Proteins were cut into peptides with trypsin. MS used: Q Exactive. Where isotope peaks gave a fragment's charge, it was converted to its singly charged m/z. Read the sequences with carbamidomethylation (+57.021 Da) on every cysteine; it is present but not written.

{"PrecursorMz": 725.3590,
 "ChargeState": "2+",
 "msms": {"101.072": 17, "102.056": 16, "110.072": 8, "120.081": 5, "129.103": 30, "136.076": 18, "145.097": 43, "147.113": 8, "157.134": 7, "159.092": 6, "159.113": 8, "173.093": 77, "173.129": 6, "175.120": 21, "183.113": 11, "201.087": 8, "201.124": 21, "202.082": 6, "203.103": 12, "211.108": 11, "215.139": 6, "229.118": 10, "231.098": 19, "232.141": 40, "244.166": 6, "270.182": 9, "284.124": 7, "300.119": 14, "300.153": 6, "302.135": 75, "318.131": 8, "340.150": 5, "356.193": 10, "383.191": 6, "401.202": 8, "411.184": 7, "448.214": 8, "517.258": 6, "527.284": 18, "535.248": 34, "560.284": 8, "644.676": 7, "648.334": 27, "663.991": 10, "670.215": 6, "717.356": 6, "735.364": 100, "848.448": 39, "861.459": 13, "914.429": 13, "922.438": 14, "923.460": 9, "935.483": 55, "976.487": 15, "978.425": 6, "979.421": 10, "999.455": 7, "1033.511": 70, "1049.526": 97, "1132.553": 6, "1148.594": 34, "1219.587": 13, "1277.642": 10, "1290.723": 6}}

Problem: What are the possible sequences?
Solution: TAEVNSLSLSTDGR - secure, 99%

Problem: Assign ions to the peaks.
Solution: 102.056 [immonium E]; 145.097 [a2+]; 173.093 [b2+]; 173.129 [int. SL-CO]; 175.120 [y1+]; 183.113 [int. SL-H2O]; 201.087 [int. AE]; 201.124 [int. SL]; 202.082 [int. NS]; 211.108 [int. EV-H2O]; 229.118 [int. EV]; 232.141 [y2+]; 284.124 [b3-H2O+]; 302.135 [b3+]; 383.191 [b4-H2O+]; 401.202 [b4+]; 448.214 [y4+]; 535.248 [y5+]; 648.334 [y6+]; 717.356 [y7-H2O+]; 735.364 [y7+]; 848.448 [y8+]; 935.483 [y9+]; 1049.526 [y10+]; 1148.594 [y11+]; 1277.642 [y12+]

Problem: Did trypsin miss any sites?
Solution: None were missed.

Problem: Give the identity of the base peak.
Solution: The m/z 735.364 peak is y7+, meaning the last 7 residues (SLSTDGR), charge 1+.

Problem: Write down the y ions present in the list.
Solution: y1, y2, y4, y5, y6, y7, y8, y9, y10, y11 and y12.